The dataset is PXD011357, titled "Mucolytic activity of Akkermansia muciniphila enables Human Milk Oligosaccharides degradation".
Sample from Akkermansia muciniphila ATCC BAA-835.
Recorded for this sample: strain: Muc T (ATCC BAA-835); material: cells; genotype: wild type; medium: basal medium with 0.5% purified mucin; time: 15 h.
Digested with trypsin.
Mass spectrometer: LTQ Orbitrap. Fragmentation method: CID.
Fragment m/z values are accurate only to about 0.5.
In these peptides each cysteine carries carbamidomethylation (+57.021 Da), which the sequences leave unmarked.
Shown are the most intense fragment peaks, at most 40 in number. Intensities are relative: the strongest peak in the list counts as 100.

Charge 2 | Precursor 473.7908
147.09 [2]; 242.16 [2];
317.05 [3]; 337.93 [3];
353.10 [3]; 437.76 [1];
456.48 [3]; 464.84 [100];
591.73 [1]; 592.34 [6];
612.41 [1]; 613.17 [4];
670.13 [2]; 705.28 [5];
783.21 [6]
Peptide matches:
  QLLQFGIK 99%
Modified residues: none
Cleavages seen: 3 of 7
Species: Akkermansia muciniphila
Peak identities:
147.09 [2] [y1]; 242.16 [2] [?];
317.05 [3] [?]; 337.93 [3] [?];
353.10 [3] [y6 2+]; 437.76 [1] [?];
456.48 [3] [?]; 464.84 [100] [p-H2O 2+];
591.73 [1] [?]; 592.34 [6] [y5];
612.41 [1] [b5-H2O]; 613.17 [4] [?];
670.13 [2] [?]; 705.28 [5] [y6];
783.21 [6] [?]